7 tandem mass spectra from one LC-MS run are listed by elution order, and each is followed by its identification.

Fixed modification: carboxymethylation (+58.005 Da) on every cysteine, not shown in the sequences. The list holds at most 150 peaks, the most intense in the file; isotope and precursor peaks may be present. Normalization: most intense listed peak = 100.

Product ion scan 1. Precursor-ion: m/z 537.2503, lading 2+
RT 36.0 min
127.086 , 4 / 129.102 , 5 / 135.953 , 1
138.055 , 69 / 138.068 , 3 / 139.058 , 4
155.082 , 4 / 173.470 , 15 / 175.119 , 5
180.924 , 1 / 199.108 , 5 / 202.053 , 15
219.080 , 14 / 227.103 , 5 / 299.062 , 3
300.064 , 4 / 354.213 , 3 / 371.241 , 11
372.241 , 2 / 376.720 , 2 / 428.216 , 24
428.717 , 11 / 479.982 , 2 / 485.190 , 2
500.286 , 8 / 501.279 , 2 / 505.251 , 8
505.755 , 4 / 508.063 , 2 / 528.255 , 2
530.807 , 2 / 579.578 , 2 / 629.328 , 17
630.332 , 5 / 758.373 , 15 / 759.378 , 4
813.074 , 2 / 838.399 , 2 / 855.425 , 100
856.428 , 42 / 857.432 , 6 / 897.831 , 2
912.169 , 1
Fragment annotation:
y1+ +R 175.119
y3+ +PV 371.241
y4+ +E 500.286
y5+ +E 629.328
y6+ +E 758.373
y7+ +P 855.425
y7++ 428.216
b2+ +AM[Oxidation] 219.080
y3-NH3+ 354.213
y7-NH3+ 838.399
b2-CH4SO+ 155.082
parent-CH4SO++ 505.251
internal-PE-CO 199.108
internal-PE 227.103
internal-PEEE 485.190
y3+ isotope 372.241
y7++ isotope 428.717
parent-CH4SO++ isotope 505.755
y5+ isotope 630.332
y6+ isotope 759.378
y7+ isotope 856.428
y7+ 2nd isotope 857.432
Shortlist:
1. AM[Oxidation]PEEEPVR: very strong
Molecular formula: C44H72N12O17S; Calculated monoisotopic mass: 1072.4859 Da; Organism: Homo sapiens; Observed mass: 1072.486 Da

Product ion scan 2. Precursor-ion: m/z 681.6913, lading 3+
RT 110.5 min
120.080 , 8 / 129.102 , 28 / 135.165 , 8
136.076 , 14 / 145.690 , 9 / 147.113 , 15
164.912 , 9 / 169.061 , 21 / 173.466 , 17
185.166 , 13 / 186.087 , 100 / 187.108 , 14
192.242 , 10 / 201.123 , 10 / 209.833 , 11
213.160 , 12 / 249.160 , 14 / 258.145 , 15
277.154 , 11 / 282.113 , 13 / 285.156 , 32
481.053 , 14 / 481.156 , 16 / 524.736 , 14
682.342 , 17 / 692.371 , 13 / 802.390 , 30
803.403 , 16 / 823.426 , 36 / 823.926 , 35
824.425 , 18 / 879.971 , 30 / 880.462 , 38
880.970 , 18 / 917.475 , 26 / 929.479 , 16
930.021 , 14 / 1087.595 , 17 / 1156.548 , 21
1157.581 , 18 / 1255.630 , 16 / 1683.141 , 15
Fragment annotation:
y1+ +K 147.113
y9+ 1156.548
y10+ +V 1255.630
y11++ +K 692.371
y13++ +FD 823.426
y14++ +L 879.971
y15++ +V 929.479
b2+ +GQ 186.087
b3+ +V 285.156
y1-H2O+ 129.102
y2-H2O+ 258.145
b2-NH3+ 169.061
internal-VL-CO 185.166
internal-VL 213.160
immonium F 120.080
y13++ isotope 823.926
y13++ 2nd isotope 824.425
Shortlist:
1. GQVLFDKVCEHLNLLEK: strong
Molecular formula: C91H147N23O28S; Calculated monoisotopic mass: 2042.0507 Da; Observed mass: 2042.052 Da

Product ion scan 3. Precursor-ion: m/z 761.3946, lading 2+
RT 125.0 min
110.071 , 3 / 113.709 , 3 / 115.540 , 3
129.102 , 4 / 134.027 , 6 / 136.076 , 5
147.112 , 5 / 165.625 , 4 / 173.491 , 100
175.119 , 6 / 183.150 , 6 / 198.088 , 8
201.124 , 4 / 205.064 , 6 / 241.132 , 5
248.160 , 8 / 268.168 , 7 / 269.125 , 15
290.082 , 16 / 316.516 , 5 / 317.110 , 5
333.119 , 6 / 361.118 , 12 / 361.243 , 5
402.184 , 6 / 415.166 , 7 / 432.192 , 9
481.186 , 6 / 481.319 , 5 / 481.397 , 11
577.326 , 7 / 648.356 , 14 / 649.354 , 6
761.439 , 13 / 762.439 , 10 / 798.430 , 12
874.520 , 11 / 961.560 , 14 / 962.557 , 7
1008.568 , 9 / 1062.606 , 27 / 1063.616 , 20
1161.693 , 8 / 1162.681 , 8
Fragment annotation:
y1+ +K 147.112
y2+ +T 248.160
y3+ +L 361.243
y5+ +SE 577.326
y6+ +A 648.356
y8+ +LL 874.520
y9+ +S 961.560
y10+ +T 1062.606
y11+ +V 1161.693
b3+ +AGC 290.082
b4+ +A 361.118
y1-H2O+ 129.102
y6+ isotope 649.354
y9+ isotope 962.557
y10+ isotope 1063.616
Shortlist:
1. AGCAVTSLLASELTK: very strong
Molecular formula: C64H112N16O24S; Calculated monoisotopic mass: 1520.7756 Da; Organism: Homo sapiens; Observed mass: 1520.775 Da

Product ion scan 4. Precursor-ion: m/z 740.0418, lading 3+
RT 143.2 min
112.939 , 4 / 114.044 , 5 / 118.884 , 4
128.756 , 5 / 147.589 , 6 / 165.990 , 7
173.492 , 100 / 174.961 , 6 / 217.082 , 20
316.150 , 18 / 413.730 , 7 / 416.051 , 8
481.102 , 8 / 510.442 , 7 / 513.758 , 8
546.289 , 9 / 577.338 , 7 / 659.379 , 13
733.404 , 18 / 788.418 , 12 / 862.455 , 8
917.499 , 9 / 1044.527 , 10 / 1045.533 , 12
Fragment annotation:
y4+ 546.289
y5+ +L 659.379
y6+ +E 788.418
y8+ +QQ 1044.527
b2+ +SE 217.082
b3+ +V 316.150
y8-H2O++ 513.758
y8+ isotope 1045.533
Shortlist:
1. SEVLSESSELLQQELEELR: strong
Molecular formula: C93H156N24O38; Calculated monoisotopic mass: 2217.1012 Da; Organism: Homo sapiens; Observed mass: 2217.104 Da

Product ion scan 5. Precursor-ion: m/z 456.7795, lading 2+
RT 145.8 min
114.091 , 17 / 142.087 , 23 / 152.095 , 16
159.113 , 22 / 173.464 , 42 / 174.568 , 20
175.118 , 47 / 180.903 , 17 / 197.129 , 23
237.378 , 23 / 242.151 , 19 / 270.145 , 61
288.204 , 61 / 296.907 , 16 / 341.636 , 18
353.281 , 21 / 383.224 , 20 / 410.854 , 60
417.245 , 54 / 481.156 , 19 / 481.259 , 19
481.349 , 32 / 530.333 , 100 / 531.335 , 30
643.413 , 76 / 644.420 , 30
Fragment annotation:
y1+ +R 175.118
y2+ +L 288.204
y3+ +E 417.245
y4+ +I 530.333
b4+ 383.224
b2-H2O+ 197.129
y4+ isotope 531.335
Shortlist:
1. TLPAIELR: strong
Molecular formula: C41H73N11O12; Calculated monoisotopic mass: 911.5440 Da; Organism: Homo sapiens; Observed mass: 911.544 Da

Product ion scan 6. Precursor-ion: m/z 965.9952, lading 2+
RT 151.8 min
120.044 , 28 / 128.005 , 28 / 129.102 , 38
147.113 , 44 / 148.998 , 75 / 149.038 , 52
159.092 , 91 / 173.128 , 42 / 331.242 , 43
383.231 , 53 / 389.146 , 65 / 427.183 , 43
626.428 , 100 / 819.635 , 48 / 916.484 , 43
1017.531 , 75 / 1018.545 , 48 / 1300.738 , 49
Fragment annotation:
y1+ +K 147.113
y6+ 626.428
y8+ +CE 916.484
y9+ +T 1017.531
b3+ +WDS 389.146
y1-H2O+ 129.102
immonium W 159.092
Shortlist:
1. WDSLEGLLTCEPGLLVK: strong
Molecular formula: C87H139N19O28S; Calculated monoisotopic mass: 1929.9758 Da; Organism: Homo sapiens; Observed mass: 1929.976 Da

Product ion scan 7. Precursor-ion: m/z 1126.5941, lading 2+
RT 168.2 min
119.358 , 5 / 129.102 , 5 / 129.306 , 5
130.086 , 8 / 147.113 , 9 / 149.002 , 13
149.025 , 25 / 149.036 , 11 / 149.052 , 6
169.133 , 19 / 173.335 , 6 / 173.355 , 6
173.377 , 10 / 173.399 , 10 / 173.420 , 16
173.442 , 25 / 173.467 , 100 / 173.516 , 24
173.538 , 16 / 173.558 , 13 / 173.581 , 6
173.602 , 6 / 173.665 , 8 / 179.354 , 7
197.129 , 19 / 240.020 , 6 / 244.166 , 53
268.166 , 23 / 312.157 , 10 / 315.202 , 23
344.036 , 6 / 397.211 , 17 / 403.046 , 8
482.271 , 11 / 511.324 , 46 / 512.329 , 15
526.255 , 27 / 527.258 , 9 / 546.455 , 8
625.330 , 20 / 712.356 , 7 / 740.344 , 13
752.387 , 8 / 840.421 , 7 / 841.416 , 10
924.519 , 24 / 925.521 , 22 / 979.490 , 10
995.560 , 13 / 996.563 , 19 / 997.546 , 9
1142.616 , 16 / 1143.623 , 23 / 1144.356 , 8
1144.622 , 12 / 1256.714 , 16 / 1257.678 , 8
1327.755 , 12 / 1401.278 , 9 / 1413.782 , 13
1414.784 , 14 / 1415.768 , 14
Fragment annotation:
y1+ +K 147.113
y2+ +P 244.166
y3+ +A 315.202
y5+ +PV 511.324
y9+ 924.519
y10+ +A 995.560
y11+ +F 1142.616
y14+ +SAL 1413.782
b3+ +DVP 312.157
b5+ +VA 482.271
b7+ +EE 740.344
y1-H2O+ 129.102
y1-NH3+ 130.086
b10-H2O+ 979.490
a7+ 712.356
internal-PVA 268.166
internal-PVAE 397.211
internal-PVAEE 526.255
y5+ isotope 512.329
internal-PVAEE isotope 527.258
y9+ isotope 925.521
y11+ isotope 1143.623
y11+ 2nd isotope 1144.622
y14+ isotope 1414.784
Shortlist:
1. DVPVAEEVSALFAGELNPVAPK: strong
Molecular formula: C102H162N24O33; Calculated monoisotopic mass: 2251.1736 Da; Organism: Homo sapiens; Observed mass: 2251.174 Da

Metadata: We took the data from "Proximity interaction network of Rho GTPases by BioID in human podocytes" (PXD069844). The sample was obtained from Homo sapiens. Experimental condition: material: immortalized podocytes, streptavidin pulldown. Protein cleavage by trypsin. Instrument: Orbitrap Fusion.